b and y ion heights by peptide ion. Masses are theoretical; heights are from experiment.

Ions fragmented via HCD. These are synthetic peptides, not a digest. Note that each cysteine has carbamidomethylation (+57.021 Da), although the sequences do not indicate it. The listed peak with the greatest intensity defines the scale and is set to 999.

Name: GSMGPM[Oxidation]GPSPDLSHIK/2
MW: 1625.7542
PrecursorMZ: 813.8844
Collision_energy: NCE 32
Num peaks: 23
147.113 94 y1
260.197 188 y2
333.123 93 b4
397.256 189 y3
484.288 228 y4
525.783 37 y10++
577.211 39 b6
597.372 250 y5
599.300 56 y11++
634.232 26 b7
647.827 620 y12++
676.337 390 y13++
684.290 23 b14++
712.399 32 y6
741.858 111 y14++
785.374 25 y15++
809.452 484 y7
896.484 136 y8
993.536 708 y9
1050.558 999 y10
1197.593 118 y11
1294.646 111 y12
1351.667 83 y13

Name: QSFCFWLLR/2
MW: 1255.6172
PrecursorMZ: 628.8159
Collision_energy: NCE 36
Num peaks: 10
175.119 735 y1
216.098 94 b2
288.203 350 y2
363.166 219 b3
401.287 512 y3
587.366 799 y4
734.435 999 y5
894.465 966 y6
1041.534 761 y7
1128.566 290 y8

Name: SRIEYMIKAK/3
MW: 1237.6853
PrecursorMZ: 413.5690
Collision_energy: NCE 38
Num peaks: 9
147.113 999 y1
218.150 365 y2
244.140 285 b2
346.245 238 y3
357.224 166 b3
459.329 117 y4
486.267 960 b4
649.330 336 b5
780.371 64 b6

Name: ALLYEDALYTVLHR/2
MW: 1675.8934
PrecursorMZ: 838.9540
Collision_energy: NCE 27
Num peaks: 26
175.119 236 y1
185.128 563 b2
298.213 703 b3
312.178 287 y2
425.262 381 y3
461.276 124 b4
524.330 244 y4
544.298 33 y9++
590.318 115 b5
608.820 85 y10++
625.378 558 y5
690.351 604 y11++
705.345 150 b6
746.893 670 y12++
776.383 223 b7
788.441 999 y6
803.435 103 y13++
889.467 152 b8
901.525 567 y7
972.562 431 y8
1052.530 60 b9
1087.589 755 y9
1216.632 840 y10
1379.695 678 y11
1492.779 157 y12
1502.789 37 b13

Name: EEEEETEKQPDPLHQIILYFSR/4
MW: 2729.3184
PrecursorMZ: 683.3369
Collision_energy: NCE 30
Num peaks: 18
175.119 196 y1
259.092 452 b2
388.135 104 b3
409.219 256 y3
533.628 140 y13+++
572.283 429 y4
588.830 434 y9++
645.372 123 y10++
662.027 104 y16+++
685.367 496 y5
693.898 824 y11++
738.723 164 y18+++
781.737 136 y19+++
798.451 452 y6
799.938 999 y13++
824.752 144 y20+++
911.535 348 y7
1039.594 291 y8